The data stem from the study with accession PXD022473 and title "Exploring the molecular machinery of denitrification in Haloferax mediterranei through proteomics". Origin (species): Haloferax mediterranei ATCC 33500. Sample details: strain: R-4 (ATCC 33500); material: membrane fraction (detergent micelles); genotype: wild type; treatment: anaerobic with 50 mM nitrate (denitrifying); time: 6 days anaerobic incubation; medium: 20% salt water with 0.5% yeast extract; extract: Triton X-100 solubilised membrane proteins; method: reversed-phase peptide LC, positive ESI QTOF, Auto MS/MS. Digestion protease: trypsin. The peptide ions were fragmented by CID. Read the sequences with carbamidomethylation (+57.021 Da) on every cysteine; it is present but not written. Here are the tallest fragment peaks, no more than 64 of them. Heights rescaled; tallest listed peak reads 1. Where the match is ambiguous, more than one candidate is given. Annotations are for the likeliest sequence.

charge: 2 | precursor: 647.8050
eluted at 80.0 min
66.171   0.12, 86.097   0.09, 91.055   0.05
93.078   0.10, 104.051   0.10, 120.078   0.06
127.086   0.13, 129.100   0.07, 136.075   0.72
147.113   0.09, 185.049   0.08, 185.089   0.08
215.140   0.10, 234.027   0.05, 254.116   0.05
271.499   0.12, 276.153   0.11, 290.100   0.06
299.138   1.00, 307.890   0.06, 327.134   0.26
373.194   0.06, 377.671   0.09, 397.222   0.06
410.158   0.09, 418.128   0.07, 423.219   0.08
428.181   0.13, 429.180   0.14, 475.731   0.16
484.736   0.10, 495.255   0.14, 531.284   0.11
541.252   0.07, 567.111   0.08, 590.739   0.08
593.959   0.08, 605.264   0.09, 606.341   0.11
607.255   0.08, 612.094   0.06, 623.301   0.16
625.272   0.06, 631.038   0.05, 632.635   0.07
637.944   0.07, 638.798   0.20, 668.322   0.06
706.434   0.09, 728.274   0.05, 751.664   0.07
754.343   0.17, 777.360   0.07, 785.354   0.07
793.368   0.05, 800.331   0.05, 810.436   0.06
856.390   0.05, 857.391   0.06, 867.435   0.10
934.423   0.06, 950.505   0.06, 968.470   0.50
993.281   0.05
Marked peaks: 147.113 is y1 +K, 276.153 is y2 +E, 423.219 is y3 +F, 623.301 is y5 +EA, 754.343 is y6 +M, 377.671 is y6 2+, 867.435 is y7 +L, 968.470 is y8 +T, 484.736 is y8 2+, 327.134 is b2 +YY, 428.181 is b3 +T, 129.100 is y1-H2O, 475.731 is y8-H2O 2+, 299.138 is a2, 638.798 is precursor-H2O 2+, 215.140 is int(TL), 86.097 is L/I immonium, 104.051 is M immonium, 136.075 is Y immonium
Candidate sequences:
  YYTLMEAFEK (secure, 99%)
Mass error: +0.2 ppm; Explained intensity: 56%; Bond coverage: 7 of 9; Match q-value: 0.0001; Observed mass: 1293.595 Da